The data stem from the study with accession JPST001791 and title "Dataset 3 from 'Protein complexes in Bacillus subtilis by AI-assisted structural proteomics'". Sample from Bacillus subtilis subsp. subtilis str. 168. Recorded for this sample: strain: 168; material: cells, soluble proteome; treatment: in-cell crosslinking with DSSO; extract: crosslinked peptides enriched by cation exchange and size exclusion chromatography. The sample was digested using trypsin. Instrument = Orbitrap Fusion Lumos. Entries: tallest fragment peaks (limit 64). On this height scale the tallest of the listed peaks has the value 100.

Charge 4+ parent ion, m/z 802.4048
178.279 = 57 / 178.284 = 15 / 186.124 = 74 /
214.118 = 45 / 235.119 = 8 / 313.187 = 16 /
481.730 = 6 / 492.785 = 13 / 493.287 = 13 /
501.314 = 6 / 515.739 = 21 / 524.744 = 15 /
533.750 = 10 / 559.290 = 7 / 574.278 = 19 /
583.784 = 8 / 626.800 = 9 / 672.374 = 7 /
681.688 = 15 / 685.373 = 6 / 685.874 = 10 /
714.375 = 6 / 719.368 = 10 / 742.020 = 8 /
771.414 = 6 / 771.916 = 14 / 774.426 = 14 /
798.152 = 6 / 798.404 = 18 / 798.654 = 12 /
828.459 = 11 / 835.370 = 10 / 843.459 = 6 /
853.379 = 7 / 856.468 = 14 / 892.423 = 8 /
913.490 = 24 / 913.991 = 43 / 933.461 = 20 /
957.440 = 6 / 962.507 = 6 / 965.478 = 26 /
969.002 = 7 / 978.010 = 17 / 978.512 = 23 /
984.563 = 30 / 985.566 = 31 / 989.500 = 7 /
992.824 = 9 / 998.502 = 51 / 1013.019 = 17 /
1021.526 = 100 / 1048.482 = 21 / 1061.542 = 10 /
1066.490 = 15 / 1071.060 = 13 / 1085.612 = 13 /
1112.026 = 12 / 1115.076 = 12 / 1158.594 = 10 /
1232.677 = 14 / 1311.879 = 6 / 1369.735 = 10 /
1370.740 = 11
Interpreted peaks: y4 501.314, y6 774.426, y8 984.563, y8++ 492.785, y9 1085.612, y10 1232.677, y11 1369.735, y11++ 685.373, y13++ 771.414, y15++ 856.468, y16++ 913.490, y17++ 978.010, y18++ 1021.526, y19++ 1071.060, y19+++ 714.375, y27+++ 965.478, y28+++ 998.502, b2 214.118, b3 313.187, b9 892.423, b11 1066.490, b11++ 533.750, b13++ 626.800, b22++ 1112.026, y17-H2O++ 969.002, y18-NH3++ 1013.019, b11-H2O 1048.482, b11-H2O++ 524.744, b12-H2O++ 574.278, a2 186.124, precursor-NH3++++ 798.152, int(PH) 235.119, y8++ isotope 493.287, y11++ isotope 685.874, precursor-NH3++++ isotope 798.404, precursor-NH3++++ 2nd isotope 798.654, y16++ isotope 913.991, y17++ isotope 978.512, y8 isotope 985.566, y11 isotope 1370.740
Potential peptides:
  NVVPHSNGSSSVSENGLTAHFTPLSWNVIR	99%
PTMs: none | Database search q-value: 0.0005 | Protein match: Intracellular exo-alpha-(1->5)-L-arabinofuranosidase 1 (abfA, P94531) | Residues: 466-495 | Protein's organism: Bacillus subtilis